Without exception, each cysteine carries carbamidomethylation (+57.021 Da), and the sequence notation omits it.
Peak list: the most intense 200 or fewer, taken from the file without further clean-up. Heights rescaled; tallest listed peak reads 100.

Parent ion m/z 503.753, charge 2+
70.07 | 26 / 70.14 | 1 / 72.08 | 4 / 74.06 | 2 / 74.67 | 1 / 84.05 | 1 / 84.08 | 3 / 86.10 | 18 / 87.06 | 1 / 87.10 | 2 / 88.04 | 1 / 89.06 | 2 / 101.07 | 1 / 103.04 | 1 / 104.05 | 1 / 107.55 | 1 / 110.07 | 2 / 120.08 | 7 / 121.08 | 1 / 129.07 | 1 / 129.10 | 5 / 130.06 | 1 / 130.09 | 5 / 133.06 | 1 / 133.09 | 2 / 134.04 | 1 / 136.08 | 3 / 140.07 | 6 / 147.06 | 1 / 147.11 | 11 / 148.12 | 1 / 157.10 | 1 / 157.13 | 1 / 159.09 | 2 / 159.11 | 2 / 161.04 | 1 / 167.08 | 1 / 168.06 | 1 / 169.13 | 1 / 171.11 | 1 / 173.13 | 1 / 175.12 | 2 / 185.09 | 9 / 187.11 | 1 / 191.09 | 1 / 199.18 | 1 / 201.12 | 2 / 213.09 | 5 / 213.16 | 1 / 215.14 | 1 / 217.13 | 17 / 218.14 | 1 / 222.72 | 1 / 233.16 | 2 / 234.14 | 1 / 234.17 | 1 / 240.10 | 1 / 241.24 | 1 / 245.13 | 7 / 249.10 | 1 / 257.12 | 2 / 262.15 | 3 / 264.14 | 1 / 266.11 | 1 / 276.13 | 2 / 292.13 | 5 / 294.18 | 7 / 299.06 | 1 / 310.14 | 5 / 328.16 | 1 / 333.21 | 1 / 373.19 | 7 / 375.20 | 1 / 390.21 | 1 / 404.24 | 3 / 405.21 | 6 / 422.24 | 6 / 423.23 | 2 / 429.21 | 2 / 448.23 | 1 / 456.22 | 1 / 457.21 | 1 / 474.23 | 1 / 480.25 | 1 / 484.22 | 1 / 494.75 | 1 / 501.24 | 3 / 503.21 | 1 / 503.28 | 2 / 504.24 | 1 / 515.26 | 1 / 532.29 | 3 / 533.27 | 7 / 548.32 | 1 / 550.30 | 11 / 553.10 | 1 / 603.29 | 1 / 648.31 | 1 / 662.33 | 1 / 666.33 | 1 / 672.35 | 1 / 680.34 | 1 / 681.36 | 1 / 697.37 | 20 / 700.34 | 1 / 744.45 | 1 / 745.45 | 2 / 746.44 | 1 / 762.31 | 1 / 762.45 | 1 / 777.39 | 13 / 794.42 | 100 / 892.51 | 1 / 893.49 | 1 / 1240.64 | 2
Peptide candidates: {"[-17.0265]-QTPFQQFK": "99%"}
Molecular formula: C48H67N11O13
Theoretical neutral mass: 1005.4920 Da
Explained intensity: 76%
Cleavages seen: 7 of 7
Measured neutral mass: 1005.491 Da
Interpreted peaks:
147.11 → y1
294.18 → y2
422.24 → y3
550.30 → y4
697.37 → y5
794.42 → y6
448.23 → y7++
213.09 → b2
310.14 → b3
457.21 → b4
129.10 → y1-H2O
130.09 → y1-NH3
405.21 → y3-NH3
532.29 → y4-H2O
533.27 → y4-NH3
680.34 → y5-NH3
777.39 → y6-NH3
292.13 → b3-H2O
84.05 → a1
185.09 → a2
429.21 → a4
494.75 → prec-H2O++
217.13 → internal PF-CO
245.13 → internal PF
257.12 → internal QQ
276.13 → internal FQ
373.19 → internal PFQ
501.24 → internal PFQQ
648.31 → internal PFQQF
70.07 → Imm-P
74.06 → Imm-T
84.08 → Imm-K-NH3
101.07 → Imm-Q
120.08 → Imm-F
121.08 → Imm-F iso1
148.12 → y1 iso1
218.14 → internal PF-CO iso1

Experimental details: This sample is of Arabidopsis thaliana origin. The sample: strain: Col-0; material: root; treatment: biotin 150 µM, 1 h; extract: streptavidin pull-down of biotinylated proteins. Protease: trypsin. Mass spectrometer used: Q Exactive HF. The peak lists were processed by MaxQuant, which moves fragments of known charge to their 1+ m/z.